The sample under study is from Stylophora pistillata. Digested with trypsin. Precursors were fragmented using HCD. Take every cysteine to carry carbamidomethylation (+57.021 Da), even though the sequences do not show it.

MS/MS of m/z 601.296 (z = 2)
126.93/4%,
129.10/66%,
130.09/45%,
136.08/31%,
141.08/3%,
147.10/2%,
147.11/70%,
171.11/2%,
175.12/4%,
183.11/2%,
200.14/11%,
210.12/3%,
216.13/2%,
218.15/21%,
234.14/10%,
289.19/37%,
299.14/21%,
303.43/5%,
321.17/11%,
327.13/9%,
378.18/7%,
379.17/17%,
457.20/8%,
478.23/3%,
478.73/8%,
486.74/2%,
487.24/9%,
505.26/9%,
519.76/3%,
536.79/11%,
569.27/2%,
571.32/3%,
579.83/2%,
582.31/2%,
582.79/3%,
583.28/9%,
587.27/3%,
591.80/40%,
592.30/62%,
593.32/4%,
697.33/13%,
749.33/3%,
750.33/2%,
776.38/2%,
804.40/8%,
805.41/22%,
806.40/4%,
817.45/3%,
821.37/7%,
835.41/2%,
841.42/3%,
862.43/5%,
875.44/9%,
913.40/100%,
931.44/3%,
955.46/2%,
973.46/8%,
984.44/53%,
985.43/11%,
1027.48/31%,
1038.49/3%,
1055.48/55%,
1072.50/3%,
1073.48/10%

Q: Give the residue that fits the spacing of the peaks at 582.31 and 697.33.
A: They sit 115.02 apart, and that matches aspartate (D) (residue mass 115.03).

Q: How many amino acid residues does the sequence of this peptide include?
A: Length: 10 residues.

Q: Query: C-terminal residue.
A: K, lysine.

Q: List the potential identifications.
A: YYVRDTDAAK
How sure: 0.99

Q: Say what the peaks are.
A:
129.10 → y1-18
130.09 → y1-17
136.08 → Y immonium
147.11 → y1
200.14 → y2-18
218.15 → y2
289.19 → y3
299.14 → a2
327.13 → b2
457.20 → b7^2
505.26 → y5
519.76 → y9^2
582.31 → b4
592.30 → prec-18^2
697.33 → b5
776.38 → y7
875.44 → y8
913.40 → b7
984.44 → b8
1027.48 → a9
1055.48 → b9